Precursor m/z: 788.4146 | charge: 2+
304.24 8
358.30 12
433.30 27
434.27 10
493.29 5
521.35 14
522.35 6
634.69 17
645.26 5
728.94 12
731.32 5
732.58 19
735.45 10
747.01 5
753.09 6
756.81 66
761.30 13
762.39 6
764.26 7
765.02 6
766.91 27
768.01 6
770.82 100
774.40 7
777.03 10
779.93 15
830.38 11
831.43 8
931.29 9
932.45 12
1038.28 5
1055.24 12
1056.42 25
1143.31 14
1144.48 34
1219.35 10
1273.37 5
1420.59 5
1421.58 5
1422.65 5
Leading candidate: [TMT6plex]-QYPLVTPN[Deamidated]EER
Confidence: 0.98
PTMs: a TMT 6/10/11-plex tag on the N-terminus and deamidation on N8
Calculated mass: 1574.8143 Da
Precursor mass error: +0.2 ppm
Intensity explained: 21%
Cleavages seen: 7 of 10
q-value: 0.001
From protein: Coatomer subunit beta' (COPB2, P35606)
Organism: Homo sapiens
Observed mass: 1574.815 Da
Fragment ions: 304.24 y2, 433.30 y3, 645.26 y5, 1055.24 y9, 358.30 b1, 521.35 b2, 731.32 b4, 830.38 b5, 931.29 b6, 493.29 a2, 434.27 y3 iso1, 522.35 b2 iso1

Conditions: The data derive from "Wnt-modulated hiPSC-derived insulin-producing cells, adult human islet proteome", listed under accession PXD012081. The material is from Homo sapiens. Sample details: run type: fraction series; material: hiPSC-derived pancreatic endocrine cells and adult pancreatic islets (mixed in TMT pool); extract: basic pH reversed-phase peptide fraction. Protein cleavage by trypsin. MS/MS on Orbitrap Fusion, fragmentation by CID. Expect fragment mass errors of up to 0.5 m/z.